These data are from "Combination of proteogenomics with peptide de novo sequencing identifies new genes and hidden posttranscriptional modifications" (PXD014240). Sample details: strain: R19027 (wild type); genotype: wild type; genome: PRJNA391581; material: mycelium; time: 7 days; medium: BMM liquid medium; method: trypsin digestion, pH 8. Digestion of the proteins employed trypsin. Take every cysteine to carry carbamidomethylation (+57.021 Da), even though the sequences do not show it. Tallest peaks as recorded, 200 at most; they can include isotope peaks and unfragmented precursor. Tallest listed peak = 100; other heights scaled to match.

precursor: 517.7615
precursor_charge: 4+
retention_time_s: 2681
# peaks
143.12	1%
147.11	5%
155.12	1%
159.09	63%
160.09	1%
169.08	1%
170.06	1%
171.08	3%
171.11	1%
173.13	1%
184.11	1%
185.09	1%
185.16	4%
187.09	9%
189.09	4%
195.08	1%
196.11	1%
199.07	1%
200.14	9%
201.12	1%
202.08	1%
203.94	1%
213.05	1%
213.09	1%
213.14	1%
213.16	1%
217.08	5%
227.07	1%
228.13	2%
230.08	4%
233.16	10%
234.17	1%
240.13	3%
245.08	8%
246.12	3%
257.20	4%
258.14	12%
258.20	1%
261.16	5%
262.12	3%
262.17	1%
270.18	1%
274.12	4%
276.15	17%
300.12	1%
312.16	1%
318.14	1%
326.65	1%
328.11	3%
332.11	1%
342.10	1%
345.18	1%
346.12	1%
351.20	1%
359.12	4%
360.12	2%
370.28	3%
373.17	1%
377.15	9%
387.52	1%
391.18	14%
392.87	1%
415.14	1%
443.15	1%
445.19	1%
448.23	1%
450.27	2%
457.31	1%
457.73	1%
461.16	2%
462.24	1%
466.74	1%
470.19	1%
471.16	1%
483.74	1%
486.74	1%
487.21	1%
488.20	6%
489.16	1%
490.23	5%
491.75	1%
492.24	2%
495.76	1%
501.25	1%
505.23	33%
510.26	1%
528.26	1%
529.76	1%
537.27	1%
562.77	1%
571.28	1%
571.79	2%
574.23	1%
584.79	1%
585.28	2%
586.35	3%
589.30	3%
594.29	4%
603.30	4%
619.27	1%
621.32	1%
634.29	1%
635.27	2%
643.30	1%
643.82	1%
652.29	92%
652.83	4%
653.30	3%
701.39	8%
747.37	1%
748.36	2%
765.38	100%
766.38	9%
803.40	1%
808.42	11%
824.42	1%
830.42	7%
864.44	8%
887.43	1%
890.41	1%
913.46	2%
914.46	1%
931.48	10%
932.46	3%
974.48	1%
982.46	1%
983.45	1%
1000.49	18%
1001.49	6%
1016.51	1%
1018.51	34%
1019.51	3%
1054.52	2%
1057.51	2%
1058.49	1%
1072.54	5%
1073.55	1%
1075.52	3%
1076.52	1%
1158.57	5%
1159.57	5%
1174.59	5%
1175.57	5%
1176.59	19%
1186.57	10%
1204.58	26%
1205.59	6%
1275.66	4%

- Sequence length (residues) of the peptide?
  It has 17 residues.

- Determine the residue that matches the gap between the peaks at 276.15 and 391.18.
  Gap 115.03: aspartate (D), residue mass 115.03.

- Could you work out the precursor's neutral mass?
  2067.017 Da = 4 × (m/z − 1.00728).

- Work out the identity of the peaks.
  147.11 -> y1, 159.09 -> imm W, 160.09 -> imm W M+1, 171.08 -> internal TS-H2O, 173.13 -> internal LS-CO, 185.16 -> internal VL-CO, 187.09 -> y3-H2O++, 189.09 -> internal TS, 199.07 -> internal SE-H2O, 201.12 -> internal LS, 202.08 -> internal ND-CO, 213.16 -> internal VL, 217.08 -> internal SE, 227.07 -> internal ED-H2O, 230.08 -> internal ND, 233.16 -> internal LF-CO, 234.17 -> internal LF-CO M+1, 245.08 -> internal ED, 246.12 -> internal SW-CO, 257.20 -> b2, 258.14 -> y2-H2O, 261.16 -> internal LF, 262.12 -> internal FN, 262.17 -> internal LF M+1, 274.12 -> internal SW, 276.15 -> y2, 318.14 -> y5-NH3++, 326.65 -> y5++, 328.11 -> internal DET-H2O, 332.11 -> internal SED, 346.12 -> internal DET, 351.20 -> b6++, 359.12 -> internal NDE, 360.12 -> internal NDE M+1, 370.28 -> b3, 373.17 -> y3-H2O, 377.15 -> internal FND, 391.18 -> y3, 457.31 -> b4, 457.73 -> b8-NH3++, 488.20 -> y4-NH3, 490.23 -> internal LFND, 501.25 -> b9-NH3++, 505.23 -> y4, 586.35 -> b5, 594.29 -> b10-NH3++, 634.29 -> y5-H2O, 635.27 -> y5-NH3, 643.82 -> b11-NH3++, 652.29 -> y5, 653.30 -> y5 M+1, 701.39 -> b6, 747.37 -> y6-H2O, 748.36 -> y6-NH3, 765.38 -> y6, 766.38 -> y6 M+1, 830.42 -> b7, 864.44 -> y7, 913.46 -> b8-H2O, 914.46 -> b8-H2O M+1, 931.48 -> b8, 1000.49 -> b9-H2O, 1018.51 -> b9, 1019.51 -> b9 M+1, 1176.59 -> a10, 1186.57 -> b10-H2O, 1204.58 -> b10

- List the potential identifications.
  KKLSEDETSWVLFNDEK (very high, 99%)

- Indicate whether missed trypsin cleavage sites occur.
  2 missed, following K1 and K2.